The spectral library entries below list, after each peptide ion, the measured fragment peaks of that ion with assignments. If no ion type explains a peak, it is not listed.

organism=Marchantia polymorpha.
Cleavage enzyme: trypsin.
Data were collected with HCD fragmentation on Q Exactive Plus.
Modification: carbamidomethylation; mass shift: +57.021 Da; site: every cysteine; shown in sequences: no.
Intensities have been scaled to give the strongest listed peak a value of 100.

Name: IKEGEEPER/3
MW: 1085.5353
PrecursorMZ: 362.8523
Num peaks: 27
102.055 39 imm E
158.092 5 y1-NH3+
169.060 5 internal EG-H2O
175.119 55 y1+
187.072 6 internal EG
201.110 47 y3++
227.102 5 internal EP
240.133 12 internal KE-H2O
242.186 4 b2+
258.145 4 internal KE
286.151 7 y2-H2O+
298.103 6 internal EGE-H2O
304.161 23 y2+
316.113 5 internal EGE
383.202 4 y3-H2O+
384.187 8 y3-NH3+
401.213 100 y3+
444.208 10 internal KEGE
478.227 20 y8-H2O++
487.232 24 y8++
512.245 10 y4-H2O+
530.254 11 y4+
557.292 4 b5+
698.310 7 y6-H2O+
716.320 11 y6+
827.349 8 y7-H2O+
845.361 13 y7+
Confidence in the match: 99%

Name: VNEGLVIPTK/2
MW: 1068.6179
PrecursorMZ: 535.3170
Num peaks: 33
102.056 3 imm E
129.102 9 y1-H2O+
130.086 6 y1-NH3+
147.113 17 y1+
171.113 3 internal GL
186.123 7 a2+
197.092 13 b2-NH3+
199.108 5 internal PT
214.118 34 b2+
216.097 6 internal NE-CO
226.081 5 internal NE-H2O
230.150 3 y2-H2O+
244.092 12 internal NE
248.159 7 y2+
270.181 7 y5-H2O++
300.154 5 internal EGL
301.114 6 internal NEG
326.134 4 b3-NH3+
327.202 8 y3-H2O+
343.163 6 b3+
345.213 100 y3+
383.156 11 b4-NH3+
399.225 8 internal EGLV
414.197 6 internal NEGL
458.297 20 y4+
496.240 5 b5-NH3+
513.268 6 b5+
557.364 17 y5+
595.309 3 b6-NH3+
670.449 7 y6+
727.471 27 y7+
856.512 26 y8+
970.557 13 y9+
Confidence in the match: 99%

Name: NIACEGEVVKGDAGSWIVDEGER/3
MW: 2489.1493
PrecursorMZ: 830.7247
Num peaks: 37
159.091 13 imm W
175.119 8 y1+
200.139 100 a2+
211.107 2 b2-NH3+
228.134 42 b2+
228.170 2 internal VK
232.075 4 internal AC
282.143 2 b3-NH3+
286.139 3 internal GEV
290.080 3 internal CE
299.171 16 b3+
361.116 2 internal ACE
361.182 6 y3+
476.145 3 internal CEGE
490.224 17 y4+
605.250 14 y5+
704.319 24 y6+
759.860 9 y14++
809.394 5 y15++
817.403 15 y7+
858.929 4 y16++
923.441 2 y17++
951.961 10 y18++
1003.484 6 y8+
1007.474 3 y19-H2O++
1016.483 7 y19++
1087.993 3 y20-NH3++
1090.512 3 y9+
1096.498 18 y20++
1123.011 4 y21-H2O++
1132.015 50 y21++
1147.532 7 y10+
1218.573 6 y11+
1333.587 2 y12+
1390.622 15 y13+
1518.723 8 y14+
1617.786 4 y15+
Confidence in the match: 99%

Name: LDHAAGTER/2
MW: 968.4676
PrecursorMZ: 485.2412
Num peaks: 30
110.072 63 imm H
112.087 5 imm R-NH3
158.093 4 y1-NH3+
175.119 26 y1+
181.109 6 internal HA-CO
201.123 4 a2+
209.103 18 internal HA
225.098 4 internal DH-CO
229.118 3 b2+
253.093 17 internal DH
324.129 6 internal DHA
338.181 2 a3+
348.167 15 b3-H2O+
362.180 2 y7-H2O++
366.177 32 b3+
371.185 100 y7++
405.209 2 y3+
409.222 4 a4+
419.202 4 b4-H2O+
419.693 7 y8-H2O++
428.699 27 y8++
437.214 10 b4+
445.204 2 y4-NH3+
462.231 20 y4+
476.236 21 parent-H2O++
508.249 4 b5+
533.267 69 y5+
604.305 83 y6+
741.363 12 y7+
856.390 6 y8+
Confidence in the match: 99%

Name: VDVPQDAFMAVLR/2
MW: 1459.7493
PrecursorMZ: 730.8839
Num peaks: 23
101.071 5 imm Q
120.081 26 imm F
175.119 11 y1+
187.107 7 a2+
198.124 6 internal PQ-CO
215.102 20 b2+
226.118 21 internal PQ
244.093 3 internal QD
288.203 5 y2+
314.172 5 b3+
341.145 10 internal PQD
412.181 4 internal PQDA
458.305 5 y4+
516.767 7 y9-H2O++
565.788 13 y10-NH3++
574.299 100 y10++
589.347 10 y5+
623.832 8 y11++
736.418 14 y6+
807.457 15 y7+
922.478 35 y8+
1050.539 18 y9+
1147.588 50 y10+
Confidence in the match: 99%